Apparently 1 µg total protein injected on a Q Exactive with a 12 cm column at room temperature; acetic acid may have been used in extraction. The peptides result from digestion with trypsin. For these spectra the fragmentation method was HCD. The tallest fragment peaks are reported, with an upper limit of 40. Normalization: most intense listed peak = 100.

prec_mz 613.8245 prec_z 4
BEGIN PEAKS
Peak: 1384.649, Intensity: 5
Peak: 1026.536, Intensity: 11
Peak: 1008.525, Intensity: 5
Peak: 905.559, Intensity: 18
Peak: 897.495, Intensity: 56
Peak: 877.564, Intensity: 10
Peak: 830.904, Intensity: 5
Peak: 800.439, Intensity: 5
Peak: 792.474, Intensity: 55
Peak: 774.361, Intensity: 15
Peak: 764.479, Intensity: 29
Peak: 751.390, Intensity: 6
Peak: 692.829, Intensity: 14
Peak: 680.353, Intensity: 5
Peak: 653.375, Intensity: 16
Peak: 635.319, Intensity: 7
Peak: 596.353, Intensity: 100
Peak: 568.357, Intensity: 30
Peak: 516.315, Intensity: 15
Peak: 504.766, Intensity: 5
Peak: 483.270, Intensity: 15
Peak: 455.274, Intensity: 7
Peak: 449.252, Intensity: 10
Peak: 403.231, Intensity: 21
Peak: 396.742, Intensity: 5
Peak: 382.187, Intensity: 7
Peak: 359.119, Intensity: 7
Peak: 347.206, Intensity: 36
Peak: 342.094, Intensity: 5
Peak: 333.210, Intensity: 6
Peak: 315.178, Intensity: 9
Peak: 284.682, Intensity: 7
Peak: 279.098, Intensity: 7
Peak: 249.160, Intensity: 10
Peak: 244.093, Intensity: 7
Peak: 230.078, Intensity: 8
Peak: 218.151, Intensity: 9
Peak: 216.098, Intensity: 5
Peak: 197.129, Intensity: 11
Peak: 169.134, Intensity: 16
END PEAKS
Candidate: TGRPALPVLYDNEEPFHIGQAK - high, 99%
Modified residues: none
Theoretical neutral mass: 2451.2547 Da
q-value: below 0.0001
Measured neutral mass: 2451.269 Da
Residues whose order the peaks leave open: T1-R3, P4-A5, N12-E13, G19-Q20, A21-K22
Fragment ions: {"169.134": "internal PV-CO", "197.129": "internal PV", "216.098": "internal NE-CO", "218.151": "y2", "230.078": "internal DN", "244.093": "internal NE", "279.098": "internal YD", "315.178": "b3", "347.206": "b7++", "359.119": "internal DNE", "382.187": "internal PFH", "396.742": "b8++", "403.231": "y4", "449.252": "y8++", "455.274": "a5", "483.270": "b5", "504.766": "y9-H2O++", "516.315": "y5", "568.357": "a6", "596.353": "b6", "635.319": "y11++", "653.375": "y6", "680.353": "internal PFHIGQ", "692.829": "y12++", "764.479": "a8", "774.361": "y13++", "792.474": "b8", "800.439": "y7", "830.904": "y14++", "877.564": "a9", "897.495": "y8", "905.559": "b9", "1008.525": "y9-H2O", "1026.536": "y9", "1384.649": "y12"}